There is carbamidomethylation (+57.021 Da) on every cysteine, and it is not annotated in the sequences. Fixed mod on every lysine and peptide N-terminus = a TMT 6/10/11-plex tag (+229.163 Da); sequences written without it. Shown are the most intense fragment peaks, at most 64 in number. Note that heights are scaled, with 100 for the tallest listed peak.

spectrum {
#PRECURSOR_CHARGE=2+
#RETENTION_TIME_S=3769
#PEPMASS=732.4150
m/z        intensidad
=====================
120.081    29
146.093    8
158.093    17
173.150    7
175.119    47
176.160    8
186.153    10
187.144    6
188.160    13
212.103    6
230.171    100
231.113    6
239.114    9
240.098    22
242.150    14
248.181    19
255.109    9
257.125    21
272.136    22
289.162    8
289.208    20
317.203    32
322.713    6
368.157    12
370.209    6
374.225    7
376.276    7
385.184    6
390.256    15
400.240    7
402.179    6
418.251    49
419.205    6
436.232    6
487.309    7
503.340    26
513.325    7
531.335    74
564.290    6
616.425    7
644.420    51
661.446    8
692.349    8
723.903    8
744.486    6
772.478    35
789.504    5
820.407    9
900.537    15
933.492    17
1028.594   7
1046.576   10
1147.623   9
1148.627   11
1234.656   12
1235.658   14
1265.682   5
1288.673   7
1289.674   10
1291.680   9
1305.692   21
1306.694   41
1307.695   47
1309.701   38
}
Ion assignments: cleaved tag 230.171, b3 531.335, b4 644.420, b2 418.251, y1 175.119, b5 772.478, b1 317.203, Imm-F 120.081, a3 503.340, y2-NH3 272.136, int. QQ 257.125, a1 289.208, y7 933.492, y1-NH3 158.093, a2 390.256, b6 900.537, int. LQ 242.150, y9 iso1 1148.627, y8 1046.576, y6 820.407, y9 1147.623, y2 289.162, prec-NH3^2+ 723.903, y5 692.349, a4 616.425, b2-H2O 400.240, b7 1028.594, b3-H2O 513.325, int. QQQ 385.184, int. LQQ 370.209, y4 564.290, y3-NH3 419.205, a5 744.486, y3 436.232
Putative peptide: STILQQQFNR
Confidence: 0.99
Modified residues: only the fixed ones; Precursor error: +4.0 ppm; Intensity explained: 65%; Protein: Talin-2 (Tln2, Q71LX4); Location: 433-442; Measured neutral mass: 1462.815 Da; Residues the ladder does not order: none

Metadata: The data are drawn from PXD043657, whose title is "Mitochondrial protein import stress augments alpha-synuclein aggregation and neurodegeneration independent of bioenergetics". Organism: Mus musculus. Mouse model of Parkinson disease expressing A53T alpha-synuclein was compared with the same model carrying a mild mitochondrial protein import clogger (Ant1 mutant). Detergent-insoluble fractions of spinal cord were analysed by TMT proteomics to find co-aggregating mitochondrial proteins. The sample: material: spinal cord, Triton X-100 insoluble fraction; extract: 0.5% Triton X-100 insoluble fraction. Proteins were proteolysed with trypsin. Instrument: Orbitrap Fusion Lumos.